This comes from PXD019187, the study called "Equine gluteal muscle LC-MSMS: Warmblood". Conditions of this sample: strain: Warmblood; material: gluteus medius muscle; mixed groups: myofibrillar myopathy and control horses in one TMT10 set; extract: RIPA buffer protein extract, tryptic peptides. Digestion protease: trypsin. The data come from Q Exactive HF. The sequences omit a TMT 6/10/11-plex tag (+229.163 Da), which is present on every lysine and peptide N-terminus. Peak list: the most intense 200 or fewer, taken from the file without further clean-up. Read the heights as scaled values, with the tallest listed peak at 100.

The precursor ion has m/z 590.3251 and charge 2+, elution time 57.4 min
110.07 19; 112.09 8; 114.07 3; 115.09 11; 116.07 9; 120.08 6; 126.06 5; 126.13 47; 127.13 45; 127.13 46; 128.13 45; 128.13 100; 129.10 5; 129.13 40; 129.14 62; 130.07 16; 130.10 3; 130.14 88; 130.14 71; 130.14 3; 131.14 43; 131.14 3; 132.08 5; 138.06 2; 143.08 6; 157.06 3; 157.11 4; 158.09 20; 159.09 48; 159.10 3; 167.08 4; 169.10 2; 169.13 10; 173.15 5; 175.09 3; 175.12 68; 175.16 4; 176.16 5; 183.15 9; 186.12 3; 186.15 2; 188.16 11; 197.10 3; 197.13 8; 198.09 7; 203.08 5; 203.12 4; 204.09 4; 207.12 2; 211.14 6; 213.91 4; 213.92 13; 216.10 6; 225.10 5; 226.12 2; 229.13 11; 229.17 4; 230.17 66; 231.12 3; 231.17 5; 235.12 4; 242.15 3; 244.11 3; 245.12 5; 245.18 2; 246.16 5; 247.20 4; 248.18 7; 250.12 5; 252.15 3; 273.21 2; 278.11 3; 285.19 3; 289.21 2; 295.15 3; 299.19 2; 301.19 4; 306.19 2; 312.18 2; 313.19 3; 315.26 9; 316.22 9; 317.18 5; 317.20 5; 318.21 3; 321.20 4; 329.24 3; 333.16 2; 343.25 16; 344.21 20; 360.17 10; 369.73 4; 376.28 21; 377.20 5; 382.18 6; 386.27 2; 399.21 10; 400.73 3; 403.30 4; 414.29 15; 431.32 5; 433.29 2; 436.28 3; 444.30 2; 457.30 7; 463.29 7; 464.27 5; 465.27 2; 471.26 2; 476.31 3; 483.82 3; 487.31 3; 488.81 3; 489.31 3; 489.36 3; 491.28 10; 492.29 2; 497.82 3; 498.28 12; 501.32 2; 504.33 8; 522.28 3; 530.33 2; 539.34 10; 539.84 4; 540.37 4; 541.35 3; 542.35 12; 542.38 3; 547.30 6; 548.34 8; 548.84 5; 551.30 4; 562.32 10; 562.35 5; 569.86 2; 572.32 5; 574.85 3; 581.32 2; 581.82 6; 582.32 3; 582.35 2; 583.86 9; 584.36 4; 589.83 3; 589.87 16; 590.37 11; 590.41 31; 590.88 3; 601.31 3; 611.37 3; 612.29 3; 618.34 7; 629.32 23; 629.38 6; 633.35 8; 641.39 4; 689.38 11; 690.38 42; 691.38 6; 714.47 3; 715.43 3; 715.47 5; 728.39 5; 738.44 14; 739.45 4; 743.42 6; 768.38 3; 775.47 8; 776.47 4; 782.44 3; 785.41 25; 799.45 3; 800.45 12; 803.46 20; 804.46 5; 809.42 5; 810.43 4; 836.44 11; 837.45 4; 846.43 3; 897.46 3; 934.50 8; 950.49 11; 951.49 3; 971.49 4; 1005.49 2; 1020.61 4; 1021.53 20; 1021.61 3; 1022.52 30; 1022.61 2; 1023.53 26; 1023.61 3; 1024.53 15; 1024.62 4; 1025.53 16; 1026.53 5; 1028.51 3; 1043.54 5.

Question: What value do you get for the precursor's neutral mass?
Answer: Result 1178.636 Da; calc: (m/z − 1.00728) × 2.

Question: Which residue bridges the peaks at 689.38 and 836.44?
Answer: The step is 147.06; phenylalanine (F) has residue mass 147.07 and matches it.

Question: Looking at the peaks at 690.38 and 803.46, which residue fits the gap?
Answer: The spacing of 113.08 matches leucine or isoleucine (L/I), whose residue mass is 113.08.

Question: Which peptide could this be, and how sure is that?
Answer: NFAAGIMAR
Reliability: firm, 99%

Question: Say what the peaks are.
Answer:
  175.12 y1
  246.16 y2
  377.20 y3
  547.30 y5
  618.34 y6
  689.38 y7
  836.44 y8
  344.21 b1
  491.28 b2
  562.32 b3
  633.35 b4
  690.38 b5
  803.46 b6
  934.50 b7
  157.11 y1-H2O
  158.09 y1-NH3
  229.13 y2-NH3
  360.17 y3-NH3
  601.31 y6-NH3
  316.22 a1
  463.29 a2
  775.47 a6
  581.32 precursor-H2O^2+
  581.82 precursor-NH3^2+
  242.15 internal AGI
  313.19 internal AAGI
  112.09 immonium R-NH3
  120.08 immonium F
  230.17 cleaved tag
  126.13 tag reporter
  127.13 tag reporter
  127.13 tag reporter
  128.13 tag reporter
  128.13 tag reporter
  129.13 tag reporter
  129.14 tag reporter
  130.14 tag reporter
  130.14 tag reporter
  130.14 tag reporter
  131.14 tag reporter
  131.14 tag reporter
  159.10 y1-NH3 isotope
  231.17 cleaved tag isotope
  492.29 b2 isotope
  582.32 precursor-NH3^2+ isotope
  691.38 b5 isotope
  776.47 a6 isotope
  804.46 b6 isotope
  837.45 y8 isotope
Probably co-isolated: LAQSNGWGVMVSHR/3 at m/z 590.98, with y2 312.18, y3 399.21, b2 414.29, y4 498.28, b3 542.35, y5 629.32, b4 629.38, y6 728.39, b5 743.42, y7 785.41, b6 800.45, y8 971.49, y9 1028.51, b8 1043.54